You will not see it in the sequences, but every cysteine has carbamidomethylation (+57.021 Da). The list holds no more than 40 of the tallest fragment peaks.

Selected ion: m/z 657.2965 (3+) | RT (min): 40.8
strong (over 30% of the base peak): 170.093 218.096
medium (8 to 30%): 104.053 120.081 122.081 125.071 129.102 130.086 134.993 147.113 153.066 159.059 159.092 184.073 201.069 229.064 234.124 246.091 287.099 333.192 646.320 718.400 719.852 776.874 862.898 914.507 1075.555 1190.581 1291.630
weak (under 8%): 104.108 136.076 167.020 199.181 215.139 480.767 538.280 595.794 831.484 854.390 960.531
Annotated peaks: 147.11 = y1 +K, 333.19 = y2 +W, 718.40 = y5 +RQT, 831.48 = y6 +I, 960.53 = y7 +E, 480.77 = y7^2, 1075.56 = y8 +D, 538.28 = y8^2, 1190.58 = y9 +D, 595.79 = y9^2, 1291.63 = y10 +T, 646.32 = y10^2, 719.85 = y11^2 +F, 776.87 = y12^2 +N, 862.90 = y14^2 +GD, 246.09 = b2 +NM, 129.10 = y1-H2O, 130.09 = y1-NH3, 854.39 = y14-NH3^2, 229.06 = b2-NH3, 218.10 = a2, 287.10 = internal GDN, 104.05 = imm. M, 120.08 = imm. F, 159.09 = imm. W
Candidate peptides:
1. NMGDNFTDDEIRQTWK, probability 99%
Mods: none; Monoisotopic mass: 1968.8636 Da; Explained intensity: 63%; Bonds covered: 11 of 15; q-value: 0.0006; Precursor neutral mass: 1968.868 Da

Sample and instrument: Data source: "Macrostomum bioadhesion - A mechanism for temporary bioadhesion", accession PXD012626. The sample analysed here came from Macrostomum lignano. The sample: strain: DV1. Digestion of the proteins employed trypsin. Fragment spectra were generated by HCD and measured on Q Exactive.